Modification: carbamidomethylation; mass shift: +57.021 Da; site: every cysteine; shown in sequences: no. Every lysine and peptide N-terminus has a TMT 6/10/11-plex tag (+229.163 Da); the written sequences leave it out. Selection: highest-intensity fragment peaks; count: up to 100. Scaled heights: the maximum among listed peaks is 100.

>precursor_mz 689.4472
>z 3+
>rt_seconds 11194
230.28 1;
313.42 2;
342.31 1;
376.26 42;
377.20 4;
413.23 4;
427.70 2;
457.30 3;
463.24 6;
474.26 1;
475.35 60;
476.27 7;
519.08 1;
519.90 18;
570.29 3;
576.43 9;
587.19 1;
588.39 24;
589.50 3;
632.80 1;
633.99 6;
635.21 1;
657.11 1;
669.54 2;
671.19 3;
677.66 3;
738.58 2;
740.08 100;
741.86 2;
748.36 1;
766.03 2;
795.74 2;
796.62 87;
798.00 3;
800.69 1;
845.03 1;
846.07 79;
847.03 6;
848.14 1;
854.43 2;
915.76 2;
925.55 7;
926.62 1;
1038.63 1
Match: IVSPDIAILDLVLVK [0.99]
Elemental formula: C92[13C]8H174N18[15N]2O25
Calculated mass: 2065.3168 Da
Share of listed intensity explained: 90%
Backbone bonds with an ion: 8 of 14
Species: Paratrimastix pyriformis
Measured neutral mass: 2065.320 Da
Fragment annotation:
376.26 → y1
377.20 → y1 iso1
457.30 → y2-H2O
463.24 → b7 2+
475.35 → y2
476.27 → y2 iso1
519.90 → b8 2+
576.43 → b9 2+
588.39 → y3
589.50 → y3 iso1
633.99 → b10 2+
740.08 → b12 2+
796.62 → b13 2+
846.07 → b14 2+
854.43 → b6
925.55 → b7
926.62 → b7 iso1
1038.63 → b8

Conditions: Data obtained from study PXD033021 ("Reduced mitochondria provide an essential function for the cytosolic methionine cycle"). The sample material stems from Paratrimastix pyriformis. Sample conditions: material: cells; tmt channels: differential centrifugation subcellular fractions (LOPIT). Digested with trypsin. Fragmentation was carried out by CID, with Orbitrap Fusion as the instrument. Expect fragment mass errors of up to 0.5 m/z.